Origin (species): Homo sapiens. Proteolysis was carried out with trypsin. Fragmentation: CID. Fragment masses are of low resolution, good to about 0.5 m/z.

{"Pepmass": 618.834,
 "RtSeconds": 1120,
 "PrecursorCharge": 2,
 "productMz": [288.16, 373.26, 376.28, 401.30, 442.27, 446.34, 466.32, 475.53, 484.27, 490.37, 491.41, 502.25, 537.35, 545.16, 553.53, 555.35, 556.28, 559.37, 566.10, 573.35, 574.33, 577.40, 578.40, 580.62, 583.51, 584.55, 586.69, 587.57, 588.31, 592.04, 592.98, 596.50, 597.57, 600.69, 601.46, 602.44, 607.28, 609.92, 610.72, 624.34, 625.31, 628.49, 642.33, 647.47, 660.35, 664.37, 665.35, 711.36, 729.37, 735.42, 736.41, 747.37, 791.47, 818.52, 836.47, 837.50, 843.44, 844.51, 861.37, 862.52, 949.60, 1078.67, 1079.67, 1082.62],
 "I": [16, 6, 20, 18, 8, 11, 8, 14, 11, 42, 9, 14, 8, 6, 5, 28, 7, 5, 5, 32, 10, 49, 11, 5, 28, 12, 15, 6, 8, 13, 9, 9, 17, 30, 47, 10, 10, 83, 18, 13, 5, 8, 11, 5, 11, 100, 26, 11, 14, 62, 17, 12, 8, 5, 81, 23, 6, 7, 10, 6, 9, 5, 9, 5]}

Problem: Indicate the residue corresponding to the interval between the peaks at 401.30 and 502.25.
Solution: Measured gap 100.95 versus residue mass 101.05: a match to threonine (T).

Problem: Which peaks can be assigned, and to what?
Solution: 376.28 (y1 +K(tmt)); 490.37 (y2 +N); 577.40 (y3 +S); 664.37 (y4 +S); 735.42 (y5 +A); 836.47 (y6 +T); 949.60 (y7 +I); 475.53 (y7++); 1078.67 (y8 +E); 288.16 (b3 +TGE); 401.30 (b4 +I); 502.25 (b5 +T); 573.35 (b6 +A); 660.35 (b7 +S); 747.37 (b8 +S); 861.37 (b9 +N); 559.37 (y3-H2O); 647.47 (y4-NH3); 818.52 (y6-H2O); 466.32 (y7-H2O++); 484.27 (b5-H2O); 555.35 (b6-H2O); 642.33 (b7-H2O); 729.37 (b8-H2O); 843.44 (b9-H2O); 844.51 (b9-NH3); 373.26 (a4); 609.92 (precursor-H2O++); 491.41 (y2 M+1); 574.33 (b6 M+1); 578.40 (y3 M+1); 665.35 (y4 M+1); 736.41 (y5 M+1); 837.50 (y6 M+1); 862.52 (b9 M+1)

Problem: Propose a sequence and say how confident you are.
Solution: TGEITASSNK(tmt)
Reliability: very high, 99%
Next best: none close